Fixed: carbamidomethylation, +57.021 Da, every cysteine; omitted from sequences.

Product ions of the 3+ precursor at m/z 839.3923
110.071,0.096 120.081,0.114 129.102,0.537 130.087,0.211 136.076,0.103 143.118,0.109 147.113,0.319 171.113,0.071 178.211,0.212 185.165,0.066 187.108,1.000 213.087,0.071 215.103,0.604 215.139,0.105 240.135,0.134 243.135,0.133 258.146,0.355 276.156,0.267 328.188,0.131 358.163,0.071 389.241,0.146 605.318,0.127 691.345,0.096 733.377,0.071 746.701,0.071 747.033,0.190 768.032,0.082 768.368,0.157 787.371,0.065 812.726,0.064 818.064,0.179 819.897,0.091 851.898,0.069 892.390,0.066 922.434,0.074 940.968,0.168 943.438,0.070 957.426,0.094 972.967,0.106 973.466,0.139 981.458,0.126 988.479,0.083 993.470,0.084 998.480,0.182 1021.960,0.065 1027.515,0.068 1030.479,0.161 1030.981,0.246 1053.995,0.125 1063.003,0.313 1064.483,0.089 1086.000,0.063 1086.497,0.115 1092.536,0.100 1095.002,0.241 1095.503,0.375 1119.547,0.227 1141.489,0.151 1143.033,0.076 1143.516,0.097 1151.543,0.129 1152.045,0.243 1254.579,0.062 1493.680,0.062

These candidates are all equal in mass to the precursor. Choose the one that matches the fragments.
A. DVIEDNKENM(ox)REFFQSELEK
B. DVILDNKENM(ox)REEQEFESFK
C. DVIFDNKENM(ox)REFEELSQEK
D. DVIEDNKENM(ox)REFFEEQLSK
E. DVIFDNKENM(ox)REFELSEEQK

A, sequence DVIEDNKENM(ox)REFFQSELEK.

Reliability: 99%
Annotated peaks:
147.113  y1+
276.156  y2+
389.241  y3+
605.318  y5+
733.377  y6+
1027.515  y8+
787.371  y12++
851.898  y13++
972.967  y15++
1030.479  y16++
1095.002  y17++
1151.543  y18++
768.032  y18+++
215.103  b2+
328.188  b3+
943.438  b8+
1064.483  b17++
129.102  y1-H2O+
130.087  y1-NH3+
258.146  y2-H2O+
819.897  y13-CH4SO++
940.968  y15-CH4SO++
998.480  y16-CH4SO++
1021.960  y16-NH3++
1063.003  y17-CH4SO++
1086.000  y17-H2O++
1086.497  y17-NH3++
1119.547  y18-CH4SO++
1143.033  y18-NH3++
187.108  a2+
818.064  p-CH4SO+++
215.139  int. IE-CO
243.135  int. IE
358.163  int. IED
120.081  immonium F
768.368  y18+++ isotope
973.466  y15++ isotope
1030.981  y16++ isotope
1095.503  y17++ isotope
1143.516  y18-NH3++ isotope
1152.045  y18++ isotope